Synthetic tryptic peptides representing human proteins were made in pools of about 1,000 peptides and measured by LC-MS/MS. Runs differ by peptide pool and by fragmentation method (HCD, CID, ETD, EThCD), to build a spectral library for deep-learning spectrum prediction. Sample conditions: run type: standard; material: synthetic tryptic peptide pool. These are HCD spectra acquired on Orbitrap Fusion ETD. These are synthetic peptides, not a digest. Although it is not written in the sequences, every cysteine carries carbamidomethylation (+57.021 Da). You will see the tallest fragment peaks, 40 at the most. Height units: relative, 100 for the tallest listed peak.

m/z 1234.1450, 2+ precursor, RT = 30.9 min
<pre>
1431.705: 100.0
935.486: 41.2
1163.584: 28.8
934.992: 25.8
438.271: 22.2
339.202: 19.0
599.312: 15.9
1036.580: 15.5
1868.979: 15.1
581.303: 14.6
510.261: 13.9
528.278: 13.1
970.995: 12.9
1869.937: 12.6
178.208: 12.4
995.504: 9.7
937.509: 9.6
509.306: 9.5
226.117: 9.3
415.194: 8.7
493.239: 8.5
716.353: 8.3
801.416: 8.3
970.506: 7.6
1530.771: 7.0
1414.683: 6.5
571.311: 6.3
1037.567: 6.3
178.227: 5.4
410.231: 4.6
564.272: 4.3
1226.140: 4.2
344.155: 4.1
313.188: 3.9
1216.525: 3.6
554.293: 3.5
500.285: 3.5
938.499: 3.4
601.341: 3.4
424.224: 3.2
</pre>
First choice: ASQGALAPQLVPGNPAGHAEQVQAR [fairly high, 90%]
Chemical formula: C105H171N35O34; Error: +1.1 ppm; Bond coverage: 10 of 24; Stretches of unproven order: A1-G4, P8-L10, P12-N14, P15-A16, G17-H18, A19-E20, Q21-R25
Annotated peaks: 601.341 = y5; 801.416 = y7; 995.504 = y9; 1163.584 = y11; 1431.705 = y14; 716.353 = y14++; 1530.771 = y15; 1868.979 = y18; 934.992 = y18++; 970.506 = y19++; 344.155 = b4; 415.194 = b5; 528.278 = b6; 599.312 = b7; 937.509 = b10; 1036.580 = b11; 1414.683 = y14-NH3; 510.261 = b6-H2O; 581.303 = b7-H2O; 500.285 = a6; 571.311 = a7; 226.117 = internal PQ; 313.188 = internal GALA; 339.202 = internal PQL; 438.271 = internal PQLV; 935.486 = y18++ isotope; 938.499 = b10 isotope; 970.995 = y19++ isotope; 1037.567 = b11 isotope